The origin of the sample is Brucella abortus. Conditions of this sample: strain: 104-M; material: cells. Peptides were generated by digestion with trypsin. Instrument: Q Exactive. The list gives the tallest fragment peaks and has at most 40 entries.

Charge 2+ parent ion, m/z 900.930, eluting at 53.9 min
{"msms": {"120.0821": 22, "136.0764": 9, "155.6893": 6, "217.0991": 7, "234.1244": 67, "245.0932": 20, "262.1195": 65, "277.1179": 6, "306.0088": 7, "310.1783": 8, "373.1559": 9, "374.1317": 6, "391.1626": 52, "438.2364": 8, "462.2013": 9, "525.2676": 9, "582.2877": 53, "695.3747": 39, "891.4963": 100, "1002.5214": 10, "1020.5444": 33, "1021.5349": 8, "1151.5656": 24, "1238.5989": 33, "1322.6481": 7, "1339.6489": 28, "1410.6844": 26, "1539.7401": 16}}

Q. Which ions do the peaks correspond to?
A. 310.1783 is y2 +YK | 438.2364 is y4 +GA | 525.2676 is y5 +S | 582.2877 is y6 +G | 695.3747 is y7 +L | 891.4963 is y9 +PV | 1020.5444 is y10 +E | 1151.5656 is y11 +M | 1238.5989 is y12 +S | 1339.6489 is y13 +T | 1410.6844 is y14 +A | 1539.7401 is y15 +E | 262.1195 is b2 +NF | 391.1626 is b3 +E | 462.2013 is b4 +A | 1002.5214 is y10-H2O | 1322.6481 is y13-NH3 | 245.0932 is b2-NH3 | 373.1559 is b3-H2O | 374.1317 is b3-NH3 | 234.1244 is a2 | 277.1179 is int. FE | 120.0821 is immonium F | 136.0764 is immonium Y

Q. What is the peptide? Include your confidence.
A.
1. NFEATSMEPVLGSGAYK - 0.99

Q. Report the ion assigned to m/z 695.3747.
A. mz=695.3747; ion=y7; description=the last 7 residues (LGSGAYK), charge 1+